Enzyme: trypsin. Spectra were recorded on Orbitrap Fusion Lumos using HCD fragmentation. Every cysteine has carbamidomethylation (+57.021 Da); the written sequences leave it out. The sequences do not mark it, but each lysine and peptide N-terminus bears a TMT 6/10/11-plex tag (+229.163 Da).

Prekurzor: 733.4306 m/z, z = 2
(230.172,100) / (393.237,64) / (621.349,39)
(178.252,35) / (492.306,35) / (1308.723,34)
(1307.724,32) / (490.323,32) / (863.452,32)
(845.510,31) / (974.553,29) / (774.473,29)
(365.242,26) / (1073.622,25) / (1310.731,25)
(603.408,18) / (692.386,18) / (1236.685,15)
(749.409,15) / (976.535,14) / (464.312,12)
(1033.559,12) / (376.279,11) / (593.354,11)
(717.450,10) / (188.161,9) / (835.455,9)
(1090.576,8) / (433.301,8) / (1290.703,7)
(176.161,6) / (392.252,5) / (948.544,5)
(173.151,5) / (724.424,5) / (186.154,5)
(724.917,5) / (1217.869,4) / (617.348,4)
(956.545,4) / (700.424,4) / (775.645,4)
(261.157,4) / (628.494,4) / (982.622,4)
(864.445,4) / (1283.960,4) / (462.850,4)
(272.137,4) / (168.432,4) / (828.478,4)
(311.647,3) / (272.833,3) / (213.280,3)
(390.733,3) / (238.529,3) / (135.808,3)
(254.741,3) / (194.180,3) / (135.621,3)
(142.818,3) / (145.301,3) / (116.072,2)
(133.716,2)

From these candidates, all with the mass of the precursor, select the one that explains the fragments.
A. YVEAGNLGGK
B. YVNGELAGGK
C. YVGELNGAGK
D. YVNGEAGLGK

Candidate A: YVEAGNLGGK. Match counts for b and y ions: 18 for A, 10 for B, 8 for C and 10 for D.

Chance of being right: 99%
Peak annotations:
intact tag 230.17
a1 365.24
y1 376.28
b1 393.24
y2 433.30
a2 464.31
y3 490.32
b2 492.31
a3 593.35
y4 603.41
b3 621.35
b4 692.39
y5-NH3 700.42
y5 717.45
precursor-H2O^2+ 724.42
precursor-NH3^2+ 724.92
b5 749.41
y6 774.47
y7-NH3 828.48
a6 835.46
y7 845.51
b6 863.45
a7 948.54
y8-H2O 956.55
y8 974.55
b7 976.54
b8 1033.56
y9 1073.62
b9 1090.58